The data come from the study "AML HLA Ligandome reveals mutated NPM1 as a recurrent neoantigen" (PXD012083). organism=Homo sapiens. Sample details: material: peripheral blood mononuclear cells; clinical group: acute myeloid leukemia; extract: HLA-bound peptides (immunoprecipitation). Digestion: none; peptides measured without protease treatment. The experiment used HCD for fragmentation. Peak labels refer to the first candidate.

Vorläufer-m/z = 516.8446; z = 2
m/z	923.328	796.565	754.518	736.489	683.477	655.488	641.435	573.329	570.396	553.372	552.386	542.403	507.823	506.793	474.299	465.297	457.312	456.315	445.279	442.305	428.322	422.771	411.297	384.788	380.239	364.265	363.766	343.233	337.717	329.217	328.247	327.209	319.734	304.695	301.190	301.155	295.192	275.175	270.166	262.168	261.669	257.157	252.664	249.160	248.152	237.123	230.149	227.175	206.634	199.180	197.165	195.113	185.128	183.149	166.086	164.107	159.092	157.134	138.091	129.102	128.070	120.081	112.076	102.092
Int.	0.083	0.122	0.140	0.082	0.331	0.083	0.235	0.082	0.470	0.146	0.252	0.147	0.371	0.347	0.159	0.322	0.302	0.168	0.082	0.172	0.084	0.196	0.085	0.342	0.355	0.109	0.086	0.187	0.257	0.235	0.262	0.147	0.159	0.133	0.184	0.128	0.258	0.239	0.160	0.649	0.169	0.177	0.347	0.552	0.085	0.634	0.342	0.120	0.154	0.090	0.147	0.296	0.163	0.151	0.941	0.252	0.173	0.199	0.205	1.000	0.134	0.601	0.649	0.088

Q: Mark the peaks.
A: 120.081 -> F immonium; 166.086 -> y1; 237.123 -> y2; 329.217 -> b3; 343.233 -> TKI internal; 411.297 -> IILA internal; 442.305 -> VTKI internal; 445.279 -> y4-H2O; 456.315 -> TKII internal; 457.312 -> b4; 542.403 -> a5; 552.386 -> b5-H2O; 553.372 -> b5-NH3; 570.396 -> b5; 655.488 -> a6; 683.477 -> b6; 796.565 -> b7

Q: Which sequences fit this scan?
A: KVTKIILAF
Conf.: 85%
Next best: KSLKILLAF 15%
More than one peptide fits the precursor and some of the fragments.

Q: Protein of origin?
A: Conserved oligomeric Golgi complex subunit 8 (COG8, Q96MW5), residues 471 to 479.

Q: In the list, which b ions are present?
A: b3, b4, b5, b6 and b7.

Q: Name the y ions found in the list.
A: y1 and y2.

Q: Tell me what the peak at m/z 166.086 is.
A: At m/z 166.086 the ion is y1, which denotes the last residue (F), charge 1+.